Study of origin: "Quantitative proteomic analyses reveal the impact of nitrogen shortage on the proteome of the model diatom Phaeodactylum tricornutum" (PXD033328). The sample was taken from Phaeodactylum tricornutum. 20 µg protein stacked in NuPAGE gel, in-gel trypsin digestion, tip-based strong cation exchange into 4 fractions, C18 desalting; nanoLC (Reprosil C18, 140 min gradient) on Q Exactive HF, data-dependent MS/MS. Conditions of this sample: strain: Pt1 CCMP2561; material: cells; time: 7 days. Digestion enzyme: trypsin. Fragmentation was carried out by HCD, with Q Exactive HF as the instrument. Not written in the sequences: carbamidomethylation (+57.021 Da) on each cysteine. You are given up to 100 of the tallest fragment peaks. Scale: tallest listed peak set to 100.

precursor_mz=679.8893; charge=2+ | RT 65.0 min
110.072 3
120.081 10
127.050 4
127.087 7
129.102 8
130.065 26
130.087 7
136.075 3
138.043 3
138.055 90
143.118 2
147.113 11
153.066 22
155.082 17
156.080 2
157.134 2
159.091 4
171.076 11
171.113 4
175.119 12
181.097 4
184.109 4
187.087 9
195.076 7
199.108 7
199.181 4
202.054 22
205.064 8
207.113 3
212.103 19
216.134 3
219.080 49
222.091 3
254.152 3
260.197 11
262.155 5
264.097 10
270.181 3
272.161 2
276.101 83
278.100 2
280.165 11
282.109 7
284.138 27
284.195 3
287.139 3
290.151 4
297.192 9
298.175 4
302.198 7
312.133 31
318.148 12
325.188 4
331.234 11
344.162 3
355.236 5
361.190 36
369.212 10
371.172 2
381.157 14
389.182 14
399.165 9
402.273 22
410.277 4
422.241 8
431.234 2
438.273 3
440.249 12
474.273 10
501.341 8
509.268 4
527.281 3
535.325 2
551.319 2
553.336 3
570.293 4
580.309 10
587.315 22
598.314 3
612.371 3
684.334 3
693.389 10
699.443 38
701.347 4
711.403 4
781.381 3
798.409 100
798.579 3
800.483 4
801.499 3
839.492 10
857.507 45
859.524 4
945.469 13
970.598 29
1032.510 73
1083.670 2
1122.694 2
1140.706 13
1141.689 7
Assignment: AM(ox)GLLGTPTVAALK
Est. probability: 99%
Modified residues: oxidation on M2
Calculated monoisotopic mass: 1357.7639 Da
Precursor error: +0.1 ppm
Intensity explained: 43%
Bond coverage: 11 of 13
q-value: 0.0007
Taxon: Phaeodactylum tricornutum
Neutral mass: 1357.764 Da
Order not fixed by the main ion series: A1-M2, P8-T9
Labelled peaks: b3 = 276.101 | b2 = 219.080 | y9 = 857.507 | y7 = 699.443 | a4 = 361.190 | y10 = 970.598 | y4 = 402.273 | b3-CH4SO = 212.103 | b2-CH4SO = 155.082 | b4 = 389.182 | y12 = 1140.706 | internal-M(ox)GL = 318.148 | internal-PTVAA = 440.249 | y3 = 331.234 | y2 = 260.197 | internal-PTV-H2O = 280.165 | y1 = 147.113 | y9-H2O = 839.492 | internal-LGTP = 369.212 | b8-CH4SO = 693.389 | y5 = 501.341 | y1-H2O = 129.102 | y1-NH3 = 130.087 | internal-VAAL = 355.236 | b4-CH4SO = 325.188 | y8 = 800.483 | internal-PTV = 298.175 | b5-CH4SO = 438.273 | internal-PTVAAL = 553.336 | internal-LGT-H2O = 254.152 | internal-GLL = 284.195 | internal-LGT = 272.161 | y12-H2O = 1122.694 | y11 = 1083.670 | internal-M(ox)GLL = 431.234 | b4-H2O = 371.172